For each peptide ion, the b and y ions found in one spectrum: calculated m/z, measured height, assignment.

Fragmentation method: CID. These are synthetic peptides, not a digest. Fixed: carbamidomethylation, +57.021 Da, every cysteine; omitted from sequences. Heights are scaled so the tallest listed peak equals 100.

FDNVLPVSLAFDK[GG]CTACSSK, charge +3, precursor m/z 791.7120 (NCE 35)
263.10  5 b2 | 327.15  2 y6++ | 377.15  11 b3 | 476.21  16 b4 | 481.21  3 y4 | 552.24  2 y5 | 589.30  22 b5 | 653.29  2 y6 | 694.80  4 y11++ | 751.34  3 y12++ |
780.91  4 b13++ | 794.86  1 y13++ | 813.32  3 y7 | 844.39  3 y14++ | 892.92  100 y15++ | 911.45  1 b15++ | 949.46  82 y16++ | 999.00  20 y17++ | 1055.46  23 y8 | 1056.57  56 b10 |
1070.50  1 b18++ | 1114.01  7 b19++ | 1170.49  2 y9 | 1317.56  2 y10 | 1318.67  1 b12 | 1388.59  1 y11

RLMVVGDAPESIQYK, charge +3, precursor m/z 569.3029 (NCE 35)
300.19  3 b5++ | 310.18  5 y2 | 384.20  1 y6++ | 386.21  7 b7++ | 401.23  2 b3 | 421.73  27 b8++ | 432.73  100 y7++ | 438.23  5 y3 | 468.25  8 y8++ | 470.26  3 b9++ |
500.30  8 b4 | 525.76  4 y9++ | 534.78  4 b10++ | 551.32  9 y4 | 554.27  6 y10++ | 578.29  2 b11++ | 599.37  11 b5 | 603.80  2 y11++ | 634.84  4 b12++ | 638.35  8 y5 |
656.39  2 b6 | 698.87  8 b13++ | 767.39  9 y6 | 771.42  19 b7 | 780.40  7 b14++ | 842.46  37 b8 | 864.45  42 y7

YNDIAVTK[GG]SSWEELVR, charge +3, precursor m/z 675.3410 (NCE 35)
274.19  5 y2 | 278.11  9 b2 | 387.27  6 y3 | 393.14  25 b3 | 416.22  9 y6++ | 459.74  3 y7++ | 503.25  5 y8++ | 506.22  9 b4 | 510.26  5 b8++ | 516.31  19 y4 |
553.78  4 b9++ | 577.26  7 b5 | 597.29  18 b10++ | 624.32  24 y9++ | 645.36  42 y5 | 690.33  12 b11++ | 724.38  29 y11++ | 754.85  5 b12++ | 759.90  100 y12++ | 777.38  6 b7 |
816.44  33 y13++ | 819.38  5 b13++ | 831.44  19 y6 | 873.95  92 y14++ | 875.92  7 b14++ | 918.47  13 y7 | 925.45  5 b15++ | 930.98  19 y15++ | 1005.50  21 y8 | 1019.52  4 b8 |
1106.55  3 b9 | 1193.58  1 b10

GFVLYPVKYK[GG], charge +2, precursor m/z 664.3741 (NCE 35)
205.10  2 b2 | 261.16  2 y1 | 304.17  15 b3 | 374.72  2 y5++ | 417.25  16 b4 | 424.22  4 y2 | 456.25  2 y6++ | 512.79  1 y7++ | 552.31  22 y3 | 562.33  3 y8++ |
580.31  42 b5 | 635.86  3 y9++ | 651.38  2 y4 | 677.37  1 b6 | 748.44  100 y5 | 776.43  3 b7 | 904.53  1 b8 | 911.50  32 y6 | 1024.58  9 y7 | 1067.59  4 b9

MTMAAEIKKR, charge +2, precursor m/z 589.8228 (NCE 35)
175.12  12 y1 | 233.10  10 b2 | 303.21  17 y2 | 337.22  1 y5++ | 364.14  8 b3 | 372.74  3 y6++ | 408.26  13 y7++ | 431.31  24 y3 | 435.17  8 b4 | 438.72  2 b8++ |
473.78  100 y8++ | 502.77  8 b9++ | 506.21  7 b5 | 524.30  56 y9++ | 544.39  43 y4 | 635.25  7 b6 | 673.44  40 y5 | 744.47  69 y6 | 748.34  11 b7 | 815.51  57 y7 |
876.43  5 b8 | 946.55  37 y8 | 1004.53  29 b9 | 1047.60  9 y9

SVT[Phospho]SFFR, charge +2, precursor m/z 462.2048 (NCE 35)
175.12  6 y1 | 187.11  29 b2 | 322.19  18 y2 | 368.12  19 b3 | 369.15  4 y5++ | 418.69  4 y6++ | 469.26  16 y3 | 556.29  25 y4 | 602.22  2 b5 | 737.30  100 y5 |
749.29  2 b6